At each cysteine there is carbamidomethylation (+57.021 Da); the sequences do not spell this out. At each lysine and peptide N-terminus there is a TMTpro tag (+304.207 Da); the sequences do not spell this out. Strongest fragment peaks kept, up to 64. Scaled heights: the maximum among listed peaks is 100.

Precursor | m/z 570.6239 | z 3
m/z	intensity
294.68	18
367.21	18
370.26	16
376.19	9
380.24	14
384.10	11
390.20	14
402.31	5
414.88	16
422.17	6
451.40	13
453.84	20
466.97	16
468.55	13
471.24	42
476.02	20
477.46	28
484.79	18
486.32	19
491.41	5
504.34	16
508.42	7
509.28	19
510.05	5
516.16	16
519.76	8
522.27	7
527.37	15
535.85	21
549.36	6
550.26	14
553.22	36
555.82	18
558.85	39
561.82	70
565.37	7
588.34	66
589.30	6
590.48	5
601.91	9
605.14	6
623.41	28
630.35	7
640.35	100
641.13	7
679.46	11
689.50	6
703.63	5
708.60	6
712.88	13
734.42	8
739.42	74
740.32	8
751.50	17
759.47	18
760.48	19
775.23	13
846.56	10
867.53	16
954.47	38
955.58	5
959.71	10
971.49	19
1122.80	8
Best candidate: GFMVQT[-18.0106]GDPTGTGR (prob. 90%)
Precursor mass error: -1.7 ppm | Cleavages seen: 9 of 13 | Taxon: Homo sapiens | Measured neutral mass: 1708.850 Da | Order not fixed by the main ion series: G1-F2, P9-T10, T12-R14
Fragment matches: 294.68 y6²⁺ | 390.20 y4 | 422.17 y9²⁺ | 486.32 y10²⁺ | 504.34 b7²⁺ | 509.28 b2 | 535.85 y11²⁺ | 561.82 b8²⁺ | 588.34 y6 | 589.30 y6 isotope | 640.35 b3 | 689.50 b11²⁺ | 739.42 b4 | 740.32 b4 isotope | 759.47 b13-H2O²⁺ | 760.48 y8 | 867.53 b5 | 954.47 y10-NH3 | 955.58 y10-NH3 isotope | 971.49 y10

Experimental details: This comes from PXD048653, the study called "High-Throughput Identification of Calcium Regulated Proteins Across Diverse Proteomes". Source species: Homo sapiens. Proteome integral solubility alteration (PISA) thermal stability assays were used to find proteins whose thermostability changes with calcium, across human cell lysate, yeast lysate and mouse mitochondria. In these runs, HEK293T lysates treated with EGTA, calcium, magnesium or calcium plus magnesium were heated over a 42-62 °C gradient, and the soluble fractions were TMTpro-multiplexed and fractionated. Sample conditions: strain: HEK293T; material: cell lysate, soluble fraction after heating; treatment: thermal gradient 42-62 °C (PISA); fraction: 3. Protease: trypsin. Instrument used: Orbitrap Eclipse. Fragmentation used: CID. Fragment masses are of low resolution, good to about 0.5 m/z.